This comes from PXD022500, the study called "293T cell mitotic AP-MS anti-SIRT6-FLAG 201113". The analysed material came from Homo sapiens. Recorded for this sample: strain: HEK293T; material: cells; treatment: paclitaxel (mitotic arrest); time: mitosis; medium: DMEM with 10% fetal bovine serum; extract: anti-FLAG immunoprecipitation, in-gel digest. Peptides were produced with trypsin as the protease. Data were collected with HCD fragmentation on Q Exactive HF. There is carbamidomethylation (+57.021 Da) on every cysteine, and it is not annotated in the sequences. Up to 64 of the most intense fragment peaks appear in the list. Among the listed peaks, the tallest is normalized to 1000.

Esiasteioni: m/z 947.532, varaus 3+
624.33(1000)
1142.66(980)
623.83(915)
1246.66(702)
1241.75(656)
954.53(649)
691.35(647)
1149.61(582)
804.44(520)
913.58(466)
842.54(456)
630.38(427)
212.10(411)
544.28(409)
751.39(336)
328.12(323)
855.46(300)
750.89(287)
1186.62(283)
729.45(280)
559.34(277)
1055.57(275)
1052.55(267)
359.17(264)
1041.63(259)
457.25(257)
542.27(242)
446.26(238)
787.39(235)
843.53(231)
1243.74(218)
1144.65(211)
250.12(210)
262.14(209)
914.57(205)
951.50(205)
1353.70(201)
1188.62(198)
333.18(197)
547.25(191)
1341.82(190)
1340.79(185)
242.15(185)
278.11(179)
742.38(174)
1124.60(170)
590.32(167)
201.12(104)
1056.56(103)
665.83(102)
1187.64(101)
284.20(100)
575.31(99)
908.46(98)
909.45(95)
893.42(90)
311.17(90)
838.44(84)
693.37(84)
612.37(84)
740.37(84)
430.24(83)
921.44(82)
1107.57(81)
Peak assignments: y2 +DK = 262.14; y3 +A = 333.18; y4 +L = 446.26; y5 +L = 559.34; y6 +A = 630.38; y7 +V = 729.45; y8 +L = 842.54; y9 +A = 913.58; y10 +Q = 1041.63; y11 +T = 1142.66; y12 +V = 1241.75; b3 +GIA = 242.15; b7 = 742.38; b8 +L = 855.46; b9 +V = 954.53; b10 +T = 1055.57; b13 +SPN = 1353.70; b14^2 +F = 750.89; b20^2 = 1056.56; y6-H2O = 612.37; b8-NH3 = 838.44; b11-H2O = 1124.60; int ALV = 284.20; int PNF = 359.17; b14^2 isotope = 751.39
Proposed sequence: GIAEENKLVTSPNFVVTQALVALLADK
Confidence: very strong
Other contenders: none found
Calculated monoisotopic mass: 2839.5695 Da; Share of listed intensity explained: 42%; Cleavages seen: 18 of 26; From protein: Probable E3 ubiquitin-protein ligase HERC1 (HERC1, Q15751); Protein positions: 3319-3345; Taxon: Homo sapiens; Neutral mass: 2839.574 Da